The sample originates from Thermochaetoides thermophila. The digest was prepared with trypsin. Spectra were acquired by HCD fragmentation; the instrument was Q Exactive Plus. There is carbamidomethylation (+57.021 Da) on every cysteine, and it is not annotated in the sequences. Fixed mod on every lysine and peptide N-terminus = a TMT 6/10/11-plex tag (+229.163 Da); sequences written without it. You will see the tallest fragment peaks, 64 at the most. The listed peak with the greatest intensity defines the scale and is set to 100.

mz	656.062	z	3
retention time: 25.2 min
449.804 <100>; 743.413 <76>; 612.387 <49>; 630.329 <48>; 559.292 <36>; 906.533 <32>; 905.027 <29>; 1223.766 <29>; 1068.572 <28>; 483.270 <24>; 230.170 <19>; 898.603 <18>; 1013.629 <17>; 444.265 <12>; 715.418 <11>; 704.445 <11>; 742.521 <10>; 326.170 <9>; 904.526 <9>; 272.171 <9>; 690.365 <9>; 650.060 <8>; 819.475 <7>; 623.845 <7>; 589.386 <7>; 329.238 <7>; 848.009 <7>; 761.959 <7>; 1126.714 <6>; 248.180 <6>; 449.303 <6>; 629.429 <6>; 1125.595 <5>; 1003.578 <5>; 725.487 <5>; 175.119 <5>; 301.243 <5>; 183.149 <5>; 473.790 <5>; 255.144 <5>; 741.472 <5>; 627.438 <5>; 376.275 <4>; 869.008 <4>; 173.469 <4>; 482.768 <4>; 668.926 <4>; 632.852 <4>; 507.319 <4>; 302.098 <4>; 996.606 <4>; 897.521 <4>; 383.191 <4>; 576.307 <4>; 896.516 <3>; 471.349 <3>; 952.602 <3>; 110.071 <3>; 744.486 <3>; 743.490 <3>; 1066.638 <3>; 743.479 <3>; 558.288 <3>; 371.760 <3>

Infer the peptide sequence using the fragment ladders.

Converting the precursor at m/z 656.062 (3+) to neutral mass gives 1965.164 Da.

Here is the y series, read from the C-terminus and starting from water plus a proton (19.018):
y1 175.119: +156.101 = R
y2 272.171: +97.052 = P
y3 629.429: +357.258 = K(+229.16)
y ion 898.603: +269.174 = a gap that may be L/I + R (this step gives no order)
y ion 1013.629: +115.026 = D
y ion 1126.714: +113.085 = L/I
y ion 1223.766: +97.052 = P
From the last y ion up to MH+: 742.41 = an unread stretch

Take a proton (1.007) as the start and read the b series from the N-terminus:
b1 329.238: +328.231 = V with the terminal +229.16
b2 444.265: +115.027 = D
b3 559.292: +115.027 = D
b4 630.329: +71.037 = A
b5 743.413: +113.084 = L/I
b ion 1068.572: +325.159 = an unread stretch
b ion 1125.595: +57.023 = G

Given the precursor mass, the b ion at 1125.595 and the y ion at 629.429 break bonds that are 212.15 apart: a gap that may be L/I + V (this step gives no order)

Sequence with mass gaps: VDDALPLDG[gap 212.15]KPR. L = Leu or Ile.

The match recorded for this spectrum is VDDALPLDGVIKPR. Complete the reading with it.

- VI: calculated 212.152, observed 212.15
Its calculated mass is 1965.166 Da, and the precursor gives 1965.164.

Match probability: 99%
Peaks accounted for: [(175.119, "y1"), (272.171, "y2"), (629.429, "y3"), (371.760, "y4++"), (898.603, "y6"), (449.804, "y6++"), (1013.629, "y7"), (507.319, "y7++"), (1126.714, "y8"), (1223.766, "y9"), (612.387, "y9++"), (668.926, "y10++"), (704.445, "y11++"), (761.959, "y12++"), (819.475, "y13++"), (329.238, "b1"), (444.265, "b2"), (559.292, "b3"), (630.329, "b4"), (743.413, "b5"), (1068.572, "b8"), (1125.595, "b9"), (848.009, "b12++"), (255.144, "y2-NH3"), (725.487, "y4-NH3"), (996.606, "y7-NH3"), (301.243, "a1"), (715.418, "a5"), (650.060, "prec-H2O+++"), (302.098, "int DDA"), (326.170, "int PLD"), (383.191, "int PLDG"), (471.349, "int IK"), (627.438, "int GVIK"), (230.170, "cleaved tag")]